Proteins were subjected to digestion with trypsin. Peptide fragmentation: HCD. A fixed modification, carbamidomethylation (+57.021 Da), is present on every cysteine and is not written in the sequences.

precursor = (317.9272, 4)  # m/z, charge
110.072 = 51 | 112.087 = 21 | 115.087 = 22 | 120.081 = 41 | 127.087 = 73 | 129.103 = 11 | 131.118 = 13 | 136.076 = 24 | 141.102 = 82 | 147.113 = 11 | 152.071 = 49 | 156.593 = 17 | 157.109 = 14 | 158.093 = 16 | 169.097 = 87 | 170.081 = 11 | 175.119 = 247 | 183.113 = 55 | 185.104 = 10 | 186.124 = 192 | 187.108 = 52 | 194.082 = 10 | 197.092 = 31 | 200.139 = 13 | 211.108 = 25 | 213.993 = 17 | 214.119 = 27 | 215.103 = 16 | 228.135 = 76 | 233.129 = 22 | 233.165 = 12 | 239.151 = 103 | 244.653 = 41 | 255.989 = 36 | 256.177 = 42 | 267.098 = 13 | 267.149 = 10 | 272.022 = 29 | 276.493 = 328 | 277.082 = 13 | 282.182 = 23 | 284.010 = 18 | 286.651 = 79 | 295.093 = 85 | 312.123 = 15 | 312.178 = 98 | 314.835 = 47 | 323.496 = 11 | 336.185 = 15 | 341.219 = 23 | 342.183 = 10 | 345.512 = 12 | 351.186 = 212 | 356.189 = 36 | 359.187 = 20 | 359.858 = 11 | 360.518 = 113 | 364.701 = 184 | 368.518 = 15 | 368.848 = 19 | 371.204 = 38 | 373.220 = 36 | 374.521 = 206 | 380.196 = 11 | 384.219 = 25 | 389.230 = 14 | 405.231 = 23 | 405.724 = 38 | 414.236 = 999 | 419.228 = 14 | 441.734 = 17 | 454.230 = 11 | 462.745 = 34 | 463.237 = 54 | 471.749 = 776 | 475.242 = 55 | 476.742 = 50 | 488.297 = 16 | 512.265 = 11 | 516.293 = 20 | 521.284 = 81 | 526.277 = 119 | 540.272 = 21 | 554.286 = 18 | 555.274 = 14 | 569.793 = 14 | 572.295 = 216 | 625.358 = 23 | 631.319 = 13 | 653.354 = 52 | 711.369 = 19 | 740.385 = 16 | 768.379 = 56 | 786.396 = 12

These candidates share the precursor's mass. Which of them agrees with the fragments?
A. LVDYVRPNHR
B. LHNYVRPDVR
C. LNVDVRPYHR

Choice C, LNVDVRPYHR. Counting the matched b and y ions gives 3 for A, 1 for B and 13 for C.

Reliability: 0.99
Assignments: 175.119 y1 | 312.178 y2 | 156.593 y2(2+) | 475.242 y3 | 572.295 y4 | 286.651 y4(2+) | 364.701 y5(2+) | 414.236 y6(2+) | 276.493 y6(3+) | 471.749 y7(2+) | 314.835 y7(3+) | 521.284 y8(2+) | 228.135 b2 | 157.109 y1-18 | 158.093 y1-17 | 554.286 y4-18 | 555.274 y4-17 | 711.369 y5-17 | 356.189 y5-17(2+) | 405.724 y6-17(2+) | 462.745 y7-18(2+) | 463.237 y7-17(2+) | 569.793 y9-17(2+) | 211.108 b2-17 | 200.139 a2 | 186.124 NV-28 internal | 187.108 VD-28 internal | 214.119 NV internal | 215.103 VD internal | 256.177 VR internal | 371.204 DVR internal | 516.293 VRPY internal | 110.072 immonium H | 112.087 immonium R-17 | 136.076 immonium Y